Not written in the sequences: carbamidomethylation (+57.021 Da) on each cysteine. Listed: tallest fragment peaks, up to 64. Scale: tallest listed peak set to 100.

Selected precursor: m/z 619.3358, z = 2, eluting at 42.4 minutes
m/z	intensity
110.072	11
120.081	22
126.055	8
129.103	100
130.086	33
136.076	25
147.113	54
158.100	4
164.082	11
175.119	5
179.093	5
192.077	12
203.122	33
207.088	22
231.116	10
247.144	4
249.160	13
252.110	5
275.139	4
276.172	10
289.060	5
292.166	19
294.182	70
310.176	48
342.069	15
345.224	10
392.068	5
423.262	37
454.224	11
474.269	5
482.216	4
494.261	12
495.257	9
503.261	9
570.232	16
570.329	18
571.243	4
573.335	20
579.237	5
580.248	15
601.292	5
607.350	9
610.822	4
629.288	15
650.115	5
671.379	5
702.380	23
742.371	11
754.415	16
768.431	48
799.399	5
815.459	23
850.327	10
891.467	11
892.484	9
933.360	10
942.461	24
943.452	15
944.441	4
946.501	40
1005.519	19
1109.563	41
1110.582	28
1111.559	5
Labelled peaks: 175.119 is y1 +R; 345.224 is y3 +IG; 474.269 is y4 +E; 573.335 is y5 +V; 702.380 is y6 +E; 815.459 is y7 +L; 946.501 is y8 +M; 1109.563 is y9 +Y; 292.166 is b2 +KY; 275.139 is b2-NH3; 495.257 is b8-NH3++; 610.822 is precursor-NH3++; 136.076 is imm Y
Proposed sequence: KYMLEVEIGR 99%
PTMs: none
Molecular formula: C55H92N14O16S
Theoretical neutral mass: 1236.6536 Da
Precursor mass error: +2.7 ppm
Precursor neutral mass: 1236.657 Da

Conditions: Species of origin: Homo sapiens. Fragmentation was carried out by HCD.